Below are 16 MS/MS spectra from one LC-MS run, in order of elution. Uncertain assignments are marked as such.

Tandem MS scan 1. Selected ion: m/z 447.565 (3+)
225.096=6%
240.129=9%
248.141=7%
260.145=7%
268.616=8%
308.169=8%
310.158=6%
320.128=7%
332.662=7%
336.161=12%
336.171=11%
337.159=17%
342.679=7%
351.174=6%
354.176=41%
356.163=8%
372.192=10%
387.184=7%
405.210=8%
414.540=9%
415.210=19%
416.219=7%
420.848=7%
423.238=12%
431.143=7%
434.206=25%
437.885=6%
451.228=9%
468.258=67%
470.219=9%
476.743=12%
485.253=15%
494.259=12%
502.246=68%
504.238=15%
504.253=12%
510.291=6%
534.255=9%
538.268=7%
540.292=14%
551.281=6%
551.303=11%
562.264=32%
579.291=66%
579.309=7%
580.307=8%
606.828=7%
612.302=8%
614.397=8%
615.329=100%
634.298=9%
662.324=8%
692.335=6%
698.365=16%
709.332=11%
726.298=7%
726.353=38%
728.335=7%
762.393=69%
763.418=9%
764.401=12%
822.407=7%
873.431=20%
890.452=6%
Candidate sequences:
* [Glu->pyro-Glu]-EKNPQFLSHMK (prob. 70%)
Matched peaks: 225.10: SH internal, 260.15: y2-H2O, 308.17: y5++, 336.17: b3-H2O, 354.18: b3, 415.21: y3, 423.24: a4, 434.21: b4-NH3, 451.23: b4, 468.26: KNPQ internal, 485.25: y8-H2O++, 494.26: y8++, 502.25: y4, 551.28: y9++, 562.26: b5-NH3, 579.29: b5, 615.33: y5, 698.37: a6, 709.33: b6-NH3, 726.35: b6, 762.39: y6, 822.41: b7-NH3, 873.43: y7-NH3, 890.45: y7

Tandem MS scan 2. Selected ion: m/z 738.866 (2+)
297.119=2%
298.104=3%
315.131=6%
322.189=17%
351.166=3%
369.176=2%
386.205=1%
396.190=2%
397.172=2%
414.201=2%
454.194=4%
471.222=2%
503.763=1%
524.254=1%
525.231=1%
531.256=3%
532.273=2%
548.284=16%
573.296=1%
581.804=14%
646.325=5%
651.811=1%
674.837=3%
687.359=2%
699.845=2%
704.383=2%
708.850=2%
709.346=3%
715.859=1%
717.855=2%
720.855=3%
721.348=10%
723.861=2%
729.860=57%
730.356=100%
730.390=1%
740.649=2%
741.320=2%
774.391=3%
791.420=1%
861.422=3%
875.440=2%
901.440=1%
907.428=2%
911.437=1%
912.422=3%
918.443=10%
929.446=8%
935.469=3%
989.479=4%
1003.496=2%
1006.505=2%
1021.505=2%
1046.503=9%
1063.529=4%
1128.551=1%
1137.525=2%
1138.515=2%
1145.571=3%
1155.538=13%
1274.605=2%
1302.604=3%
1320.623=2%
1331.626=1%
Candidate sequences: unidentified

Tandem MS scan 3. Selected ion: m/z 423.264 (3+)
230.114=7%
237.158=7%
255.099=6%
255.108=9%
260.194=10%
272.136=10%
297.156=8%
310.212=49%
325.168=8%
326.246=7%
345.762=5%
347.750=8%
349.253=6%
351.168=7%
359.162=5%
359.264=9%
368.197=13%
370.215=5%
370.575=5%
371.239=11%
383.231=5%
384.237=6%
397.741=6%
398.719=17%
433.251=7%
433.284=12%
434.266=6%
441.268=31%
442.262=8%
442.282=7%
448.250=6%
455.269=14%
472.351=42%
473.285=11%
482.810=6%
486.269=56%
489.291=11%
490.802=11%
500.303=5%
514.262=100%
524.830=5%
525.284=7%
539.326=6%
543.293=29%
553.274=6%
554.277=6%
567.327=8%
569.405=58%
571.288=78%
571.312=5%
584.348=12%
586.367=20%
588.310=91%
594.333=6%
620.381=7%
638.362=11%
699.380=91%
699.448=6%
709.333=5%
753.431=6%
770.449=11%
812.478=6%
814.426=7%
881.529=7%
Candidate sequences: unknown

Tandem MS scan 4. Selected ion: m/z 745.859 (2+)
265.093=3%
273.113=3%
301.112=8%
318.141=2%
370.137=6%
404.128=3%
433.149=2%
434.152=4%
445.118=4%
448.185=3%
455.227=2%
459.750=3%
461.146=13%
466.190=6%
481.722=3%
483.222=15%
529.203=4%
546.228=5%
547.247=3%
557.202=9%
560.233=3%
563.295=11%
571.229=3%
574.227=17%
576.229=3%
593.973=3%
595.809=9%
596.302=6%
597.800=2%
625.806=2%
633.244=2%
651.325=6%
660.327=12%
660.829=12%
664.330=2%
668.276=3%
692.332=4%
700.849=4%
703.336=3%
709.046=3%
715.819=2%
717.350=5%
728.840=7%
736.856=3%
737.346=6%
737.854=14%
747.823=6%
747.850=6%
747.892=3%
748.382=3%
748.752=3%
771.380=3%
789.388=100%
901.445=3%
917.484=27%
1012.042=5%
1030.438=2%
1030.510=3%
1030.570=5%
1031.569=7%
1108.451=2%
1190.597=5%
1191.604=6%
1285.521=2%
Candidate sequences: not identified

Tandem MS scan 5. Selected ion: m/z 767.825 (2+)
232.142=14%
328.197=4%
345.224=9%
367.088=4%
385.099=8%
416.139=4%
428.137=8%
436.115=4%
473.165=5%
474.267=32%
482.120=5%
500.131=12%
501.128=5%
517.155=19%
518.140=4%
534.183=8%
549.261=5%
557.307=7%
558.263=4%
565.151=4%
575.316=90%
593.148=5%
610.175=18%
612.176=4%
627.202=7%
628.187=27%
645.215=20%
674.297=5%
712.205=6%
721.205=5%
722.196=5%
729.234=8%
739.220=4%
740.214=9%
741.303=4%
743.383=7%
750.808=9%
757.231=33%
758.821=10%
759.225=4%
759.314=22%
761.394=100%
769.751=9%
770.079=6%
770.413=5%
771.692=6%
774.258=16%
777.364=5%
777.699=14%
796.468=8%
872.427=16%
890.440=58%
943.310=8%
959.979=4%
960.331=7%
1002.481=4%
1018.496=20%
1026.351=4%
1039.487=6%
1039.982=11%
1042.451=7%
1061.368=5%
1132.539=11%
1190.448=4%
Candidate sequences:
* [Carbamidomethyl]-GDGDDQEWTEIGR (prob. 45%)
* GD[Carbamidomethyl]GDDQEWTEIGR (prob. 10%)
* GDGD[Carbamidomethyl]DQEWTEIGR (prob. 10%)
* GDGDD[Carbamidomethyl]QEWTEIGR (prob. 5%)
Matched peaks under the best match: 232.14: y2, 328.20: y3-NH3, 345.22: y3, 416.14: GDDQ internal, 474.27: y4, 517.16: b5, 557.31: y5-H2O, 558.26: y9-H2O++, 575.32: y5, 627.20: b6-H2O, 628.19: b6-NH3, 645.22: b6, 743.38: y6-H2O, 757.23: b7-NH3, 758.82: p-H2O++, 759.31: p-NH3++, 761.39: y6, 774.26: b7, 872.43: y7-H2O, 890.44: y7, 943.31: b8-NH3, 960.33: b8, 1018.50: y8, 1061.37: b9

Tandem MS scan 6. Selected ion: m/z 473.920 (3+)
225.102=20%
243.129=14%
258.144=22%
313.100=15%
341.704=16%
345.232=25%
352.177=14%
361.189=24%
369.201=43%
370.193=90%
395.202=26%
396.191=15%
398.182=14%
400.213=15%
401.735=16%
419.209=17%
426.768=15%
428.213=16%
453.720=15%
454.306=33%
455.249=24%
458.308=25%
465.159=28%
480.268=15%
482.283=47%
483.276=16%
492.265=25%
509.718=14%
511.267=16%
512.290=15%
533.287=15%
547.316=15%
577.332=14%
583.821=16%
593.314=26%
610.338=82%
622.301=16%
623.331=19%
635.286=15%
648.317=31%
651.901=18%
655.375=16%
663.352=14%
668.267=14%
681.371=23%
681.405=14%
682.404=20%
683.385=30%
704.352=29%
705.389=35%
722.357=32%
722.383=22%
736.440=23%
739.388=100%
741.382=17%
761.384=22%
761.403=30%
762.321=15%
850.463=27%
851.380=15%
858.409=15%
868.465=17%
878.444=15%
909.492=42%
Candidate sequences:
* GAT[Dehydrated]WLGIEQIHGR (prob. 80%)
Matched peaks: 352.18: y3-NH3, 361.19: y6-H2O++, 369.20: y3, 370.19: y6++, 398.18: b4, 428.21: GIEQ internal, 455.25: y8++, 482.28: y4, 483.28: a5, 511.27: b5, 593.31: y5-NH3, 610.34: y5, 623.33: b12++, 681.37: b7, 722.36: y6-NH3, 739.39: y6, 909.49: y8

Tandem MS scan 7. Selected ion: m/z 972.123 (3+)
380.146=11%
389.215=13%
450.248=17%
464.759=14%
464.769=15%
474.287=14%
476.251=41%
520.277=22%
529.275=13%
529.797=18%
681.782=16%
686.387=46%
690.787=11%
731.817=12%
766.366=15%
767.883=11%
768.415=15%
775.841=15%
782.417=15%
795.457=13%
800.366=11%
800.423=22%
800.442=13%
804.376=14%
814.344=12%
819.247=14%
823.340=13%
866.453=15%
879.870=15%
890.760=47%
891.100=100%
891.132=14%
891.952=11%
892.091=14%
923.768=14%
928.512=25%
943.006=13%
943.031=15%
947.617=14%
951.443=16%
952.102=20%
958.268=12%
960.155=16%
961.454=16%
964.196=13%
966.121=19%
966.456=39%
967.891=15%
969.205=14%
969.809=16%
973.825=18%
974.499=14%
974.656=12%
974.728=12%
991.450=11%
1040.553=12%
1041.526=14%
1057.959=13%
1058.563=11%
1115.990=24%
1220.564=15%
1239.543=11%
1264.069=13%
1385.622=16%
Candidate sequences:
* EDFPNRVDEYDYSNLEKNP[Oxidation]IANQK (prob. 35%)
Matched peaks: 389.22: y3, 464.77: y8++, 520.28: y9-H2O++, 681.78: b11-H2O++, 686.39: y6, 690.79: b11++, 767.88: y13++, 800.42: y7, 890.76: y22+++, 891.10: y22+++ isotope, 928.51: y8, 966.12: p-H2O+++, 966.46: p-NH3+++, 1040.55: y9-NH3, 1057.96: b17++

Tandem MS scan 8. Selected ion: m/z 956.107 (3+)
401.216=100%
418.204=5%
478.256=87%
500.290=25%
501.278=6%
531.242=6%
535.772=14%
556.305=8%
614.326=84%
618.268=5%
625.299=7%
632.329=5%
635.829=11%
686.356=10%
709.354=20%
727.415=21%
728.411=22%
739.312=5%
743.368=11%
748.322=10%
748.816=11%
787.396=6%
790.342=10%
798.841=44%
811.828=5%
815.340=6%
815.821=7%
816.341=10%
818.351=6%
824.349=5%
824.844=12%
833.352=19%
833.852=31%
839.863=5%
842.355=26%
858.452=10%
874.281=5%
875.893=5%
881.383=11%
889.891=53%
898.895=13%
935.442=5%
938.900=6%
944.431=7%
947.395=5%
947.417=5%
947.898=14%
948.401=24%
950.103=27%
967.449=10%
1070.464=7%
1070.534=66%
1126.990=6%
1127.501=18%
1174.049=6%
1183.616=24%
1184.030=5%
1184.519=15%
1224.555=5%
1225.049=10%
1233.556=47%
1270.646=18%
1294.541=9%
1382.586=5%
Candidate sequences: no confident match

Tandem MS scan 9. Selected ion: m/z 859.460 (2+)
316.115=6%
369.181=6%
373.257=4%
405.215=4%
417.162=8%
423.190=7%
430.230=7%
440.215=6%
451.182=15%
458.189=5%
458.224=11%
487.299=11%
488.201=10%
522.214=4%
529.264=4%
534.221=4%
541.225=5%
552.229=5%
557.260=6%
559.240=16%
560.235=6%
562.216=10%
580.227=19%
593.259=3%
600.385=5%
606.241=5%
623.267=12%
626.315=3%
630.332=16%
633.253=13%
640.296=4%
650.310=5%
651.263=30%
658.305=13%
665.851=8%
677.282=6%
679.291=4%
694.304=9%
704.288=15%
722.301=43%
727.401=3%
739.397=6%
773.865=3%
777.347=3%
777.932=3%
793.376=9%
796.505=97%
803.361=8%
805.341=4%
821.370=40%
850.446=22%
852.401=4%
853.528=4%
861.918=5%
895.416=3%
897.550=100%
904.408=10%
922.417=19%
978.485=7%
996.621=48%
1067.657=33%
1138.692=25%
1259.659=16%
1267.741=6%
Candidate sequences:
* YSE[Methyl]GEAAVTPVINVVR (prob. 80%)
Matched peaks: 373.26: y3, 417.16: SE[Methyl]GE internal, 423.19: a4, 451.18: b4, 487.30: y4, 552.23: a5, 562.22: b5-H2O, 580.23: b5, 600.39: y5, 623.27: a6, 633.25: b6-H2O, 651.26: b6, 694.30: a7, 704.29: b7-H2O, 722.30: b7, 777.93: y15++, 793.38: a8, 796.51: y7, 803.36: b8-H2O, 821.37: b8, 897.55: y8, 904.41: b9-H2O, 922.42: b9, 996.62: y9, 1067.66: y10, 1138.69: y11, 1267.74: y12

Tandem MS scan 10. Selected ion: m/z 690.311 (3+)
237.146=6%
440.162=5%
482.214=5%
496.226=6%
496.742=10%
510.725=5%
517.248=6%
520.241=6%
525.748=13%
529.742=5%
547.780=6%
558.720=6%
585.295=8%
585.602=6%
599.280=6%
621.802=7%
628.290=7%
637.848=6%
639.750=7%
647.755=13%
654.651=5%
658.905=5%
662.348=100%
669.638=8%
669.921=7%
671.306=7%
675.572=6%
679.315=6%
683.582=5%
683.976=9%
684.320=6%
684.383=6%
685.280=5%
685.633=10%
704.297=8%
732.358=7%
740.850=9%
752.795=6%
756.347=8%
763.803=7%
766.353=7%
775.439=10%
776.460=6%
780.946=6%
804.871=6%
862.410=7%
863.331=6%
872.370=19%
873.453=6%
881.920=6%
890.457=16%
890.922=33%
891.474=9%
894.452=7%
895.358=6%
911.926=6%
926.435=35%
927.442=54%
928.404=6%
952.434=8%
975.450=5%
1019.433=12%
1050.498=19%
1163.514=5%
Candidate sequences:
* GC[Carbamidomethyl]AGDKPWFC[Carbamidomethyl]DLGSE[Methyl]LSR (prob. 75%)
* GC[Carbamidomethyl]AGDKPWFC[Carbamidomethyl]DLGSELSR[Methyl] (prob. 5%)
Matched peaks under the best match: 525.75: y9++, 599.28: y10++, 647.76: b11++, 662.35: y6, 671.31: y17+++, 684.32: p-H2O+++, 704.30: b12++, 740.85: y12++, 775.44: y7, 862.41: y14++, 872.37: b8, 881.92: y15-H2O++, 890.46: y8, 890.92: y15++, 926.44: y16++, 1019.43: b9, 1050.50: y9

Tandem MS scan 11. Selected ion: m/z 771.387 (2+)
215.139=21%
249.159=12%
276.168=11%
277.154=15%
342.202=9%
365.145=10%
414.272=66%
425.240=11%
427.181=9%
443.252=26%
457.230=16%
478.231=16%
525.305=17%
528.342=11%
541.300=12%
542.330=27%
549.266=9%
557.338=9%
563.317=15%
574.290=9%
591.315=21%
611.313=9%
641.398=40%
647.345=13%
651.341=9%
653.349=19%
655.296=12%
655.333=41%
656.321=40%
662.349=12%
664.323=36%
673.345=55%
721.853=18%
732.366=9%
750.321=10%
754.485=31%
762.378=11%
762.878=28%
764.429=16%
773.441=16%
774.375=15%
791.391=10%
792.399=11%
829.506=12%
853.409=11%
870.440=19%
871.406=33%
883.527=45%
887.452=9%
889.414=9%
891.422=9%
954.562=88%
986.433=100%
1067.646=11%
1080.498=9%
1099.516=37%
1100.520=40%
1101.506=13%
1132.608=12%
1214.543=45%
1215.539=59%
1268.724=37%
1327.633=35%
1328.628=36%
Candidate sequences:
* TLLDIDS[Dehydrated]EPWNTR (prob. 35%)
* TLLDIDSE[Dehydrated]PWNTR (prob. 25%)
* TLLDID[Dehydrated]SEPWNTR (prob. 20%)
* TLLDIDSEPWNT[Dehydrated]R (prob. 10%)
Matched peaks under the best match: 215.14: b2, 276.17: y2, 342.20: LLD internal, 425.24: b4-H2O, 427.18: IDS[Dehydrated]E internal, 443.25: b4, 457.23: LDID internal, 653.35: b6-H2O, 655.33: y5-H2O, 656.32: y5-NH3, 664.32: y11++, 673.35: y5, 762.38: p-H2O++, 762.88: p-NH3++, 853.41: y7-H2O, 871.41: y7, 986.43: y8, 1099.52: y9, 1100.52: y9 isotope, 1214.54: y10, 1215.54: y10 isotope, 1327.63: y11, 1328.63: y11 isotope

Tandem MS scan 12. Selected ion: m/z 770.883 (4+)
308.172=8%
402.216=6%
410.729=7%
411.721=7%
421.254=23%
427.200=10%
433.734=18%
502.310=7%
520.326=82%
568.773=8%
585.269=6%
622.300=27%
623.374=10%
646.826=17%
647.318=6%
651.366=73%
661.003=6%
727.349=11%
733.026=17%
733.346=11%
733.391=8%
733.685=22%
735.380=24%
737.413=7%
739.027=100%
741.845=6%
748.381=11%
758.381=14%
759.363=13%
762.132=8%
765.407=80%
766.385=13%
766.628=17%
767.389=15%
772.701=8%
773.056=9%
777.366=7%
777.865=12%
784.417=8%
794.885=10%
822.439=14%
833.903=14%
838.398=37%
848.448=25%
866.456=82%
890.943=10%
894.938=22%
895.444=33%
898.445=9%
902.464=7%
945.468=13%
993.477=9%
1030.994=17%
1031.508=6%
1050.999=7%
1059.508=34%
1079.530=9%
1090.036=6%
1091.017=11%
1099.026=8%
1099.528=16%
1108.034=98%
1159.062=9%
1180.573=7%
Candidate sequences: no confident match

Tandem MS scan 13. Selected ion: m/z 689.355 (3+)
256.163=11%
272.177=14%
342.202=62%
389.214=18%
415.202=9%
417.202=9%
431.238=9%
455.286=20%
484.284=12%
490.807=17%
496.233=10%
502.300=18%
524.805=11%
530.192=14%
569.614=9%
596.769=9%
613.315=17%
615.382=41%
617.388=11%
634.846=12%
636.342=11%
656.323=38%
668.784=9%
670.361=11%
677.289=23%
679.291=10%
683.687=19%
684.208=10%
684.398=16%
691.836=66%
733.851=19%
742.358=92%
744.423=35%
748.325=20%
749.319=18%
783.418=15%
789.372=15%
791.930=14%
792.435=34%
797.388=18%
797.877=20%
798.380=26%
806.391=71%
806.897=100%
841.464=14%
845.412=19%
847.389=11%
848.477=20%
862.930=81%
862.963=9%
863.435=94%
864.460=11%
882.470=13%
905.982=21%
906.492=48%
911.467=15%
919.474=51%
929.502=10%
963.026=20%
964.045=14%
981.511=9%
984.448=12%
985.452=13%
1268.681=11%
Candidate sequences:
* DLLLQTALVDHVAC[Carbamidomethyl]MRPN (prob. 99%)
Molecular formula: C88H148N26O27S2
Order not fixed by the main ion series: D1-L2, L8-D10, C14-N18
Matched peaks: 342.20: b3, 455.29: b4, 613.32: y16+++, 656.32: y11++, 677.29: y5, 683.69: p-NH3+++, 684.40: b6, 691.84: y12++, 733.85: y13-NH3++, 742.36: y13++, 748.33: y6, 797.39: y14-H2O++, 797.88: y14-NH3++, 798.38: y14-NH3++ isotope, 806.39: y14++, 806.90: y14++ isotope, 847.39: y7, 862.93: y15++, 863.44: y15++ isotope, 919.47: y16++, 984.45: y8, 985.45: y8 isotope

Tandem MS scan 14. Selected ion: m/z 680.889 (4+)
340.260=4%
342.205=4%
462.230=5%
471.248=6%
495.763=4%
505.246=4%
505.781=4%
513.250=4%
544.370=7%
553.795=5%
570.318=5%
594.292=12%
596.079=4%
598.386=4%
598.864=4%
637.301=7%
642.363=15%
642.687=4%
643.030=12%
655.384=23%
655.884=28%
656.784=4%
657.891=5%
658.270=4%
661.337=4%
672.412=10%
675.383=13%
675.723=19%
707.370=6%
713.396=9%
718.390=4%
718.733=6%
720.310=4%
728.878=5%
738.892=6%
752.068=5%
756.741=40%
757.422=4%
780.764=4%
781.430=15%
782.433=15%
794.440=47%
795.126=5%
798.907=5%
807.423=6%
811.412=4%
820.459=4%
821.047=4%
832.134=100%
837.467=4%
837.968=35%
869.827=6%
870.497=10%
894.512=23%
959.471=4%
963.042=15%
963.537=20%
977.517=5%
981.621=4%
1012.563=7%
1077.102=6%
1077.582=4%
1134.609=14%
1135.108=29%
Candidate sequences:
* LIILDEVHLLHDDRGPVLE[Methyl]AVIAR (prob. 70%)
Matched peaks: 340.26: b3, 342.21: ILD internal, 471.25: ILDE internal, 596.08: y21++++, 642.36: y17+++, 655.38: y12++, 655.88: y12++ isotope, 672.41: y6, 675.38: y18+++, 675.72: y18+++ isotope, 756.74: y20+++, 781.43: y14++, 794.44: y21+++, 832.13: y22+++, 837.97: y15++, 869.83: y23+++, 894.51: y16++, 963.04: y17++, 963.54: y17++ isotope, 981.62: y9, 1012.56: y18++, 1077.10: y19++, 1134.61: y20++, 1135.11: y20++ isotope

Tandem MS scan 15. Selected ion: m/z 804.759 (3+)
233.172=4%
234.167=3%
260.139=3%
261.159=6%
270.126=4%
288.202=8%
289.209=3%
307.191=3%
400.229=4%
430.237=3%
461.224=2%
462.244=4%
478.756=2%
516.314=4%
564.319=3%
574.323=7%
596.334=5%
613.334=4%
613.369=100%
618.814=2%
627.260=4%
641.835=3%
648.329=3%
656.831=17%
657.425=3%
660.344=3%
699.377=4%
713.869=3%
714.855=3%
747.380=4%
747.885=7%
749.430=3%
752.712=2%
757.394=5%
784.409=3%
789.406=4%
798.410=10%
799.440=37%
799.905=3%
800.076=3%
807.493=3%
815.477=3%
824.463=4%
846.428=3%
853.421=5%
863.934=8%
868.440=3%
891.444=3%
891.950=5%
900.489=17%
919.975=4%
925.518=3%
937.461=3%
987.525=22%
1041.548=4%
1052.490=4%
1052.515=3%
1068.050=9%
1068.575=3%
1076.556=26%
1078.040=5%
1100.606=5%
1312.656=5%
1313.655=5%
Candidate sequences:
* [Formyl]-YIAELIHTGNTALSTWPIDIR (prob. 20%)
* YIAELIHT[Formyl]GNTALSTWPIDIR (prob. 10%)
* YIAELIHTGNT[Formyl]ALSTWPIDIR (prob. 10%)
Matched peaks under the best match: 288.20: y2, 307.19: y5++, 400.23: y6++, 516.31: y4, 596.33: y5-NH3, 613.37: y5, 648.33: b12-NH3++, 656.83: b12++, 713.87: y13-NH3++, 747.89: b14-H2O++, 798.41: b15-H2O++, 799.44: y6, 868.44: b7, 891.44: b16-H2O++, 891.95: b16-NH3++, 900.49: y7, 987.53: y8, 1100.61: y9, 1312.66: b12, 1313.66: b12 isotope

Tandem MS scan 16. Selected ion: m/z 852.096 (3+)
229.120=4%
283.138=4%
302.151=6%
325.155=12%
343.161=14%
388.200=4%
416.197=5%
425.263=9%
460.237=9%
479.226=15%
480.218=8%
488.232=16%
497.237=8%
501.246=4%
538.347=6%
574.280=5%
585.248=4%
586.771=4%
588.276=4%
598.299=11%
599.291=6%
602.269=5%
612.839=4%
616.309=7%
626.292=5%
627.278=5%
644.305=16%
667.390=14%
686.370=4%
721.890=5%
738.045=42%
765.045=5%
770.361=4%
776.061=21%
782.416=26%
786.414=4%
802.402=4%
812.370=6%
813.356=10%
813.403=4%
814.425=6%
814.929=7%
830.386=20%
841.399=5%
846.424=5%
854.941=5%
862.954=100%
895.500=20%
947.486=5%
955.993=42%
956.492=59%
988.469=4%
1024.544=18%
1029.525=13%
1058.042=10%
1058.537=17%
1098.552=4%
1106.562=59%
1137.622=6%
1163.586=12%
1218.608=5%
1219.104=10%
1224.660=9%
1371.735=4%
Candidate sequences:
* EVNPGFWPGQAFSLEIDE[Methyl]VLHR (prob. 50%)
Matched peaks: 229.12: b2, 283.14: PGQ internal, 302.15: PGF internal, 325.16: b3-H2O, 343.16: b3, 416.20: NPGF internal, 425.26: y3, 479.23: b5-H2O, 488.23: PGFW internal, 497.24: b5, 501.25: PGQAF internal, 588.28: PGQAFS internal, 612.84: y10++, 616.31: a6, 626.29: b6-H2O, 627.28: b6-NH3, 644.31: b6, 667.39: y5, 686.37: y11++, 721.89: y12++, 738.05: y19+++, 776.06: y20+++, 782.42: y6, 812.37: b7-H2O, 813.36: b7-NH3, 814.43: y14++, 814.93: y14++ isotope, 830.39: b7, 846.42: p-NH3+++, 862.95: y15++, 895.50: y7, 947.49: y16-NH3++, 955.99: y16++, 956.49: y16++ isotope, 1024.54: y8, 1029.53: y17++, 1058.04: y18++, 1058.54: y18++ isotope, 1106.56: y19++, 1137.62: y9, 1163.59: y20++, 1224.66: y10, 1371.74: y11

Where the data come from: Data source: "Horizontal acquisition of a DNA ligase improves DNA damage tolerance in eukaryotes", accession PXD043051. Sample species: Adineta vaga. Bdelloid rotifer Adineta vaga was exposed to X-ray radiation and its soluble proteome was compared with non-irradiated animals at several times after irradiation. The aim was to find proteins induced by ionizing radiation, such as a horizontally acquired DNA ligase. Experimental condition: material: whole animal soluble protein extract. The digestion used trypsin. Acquired on timsTOF Pro.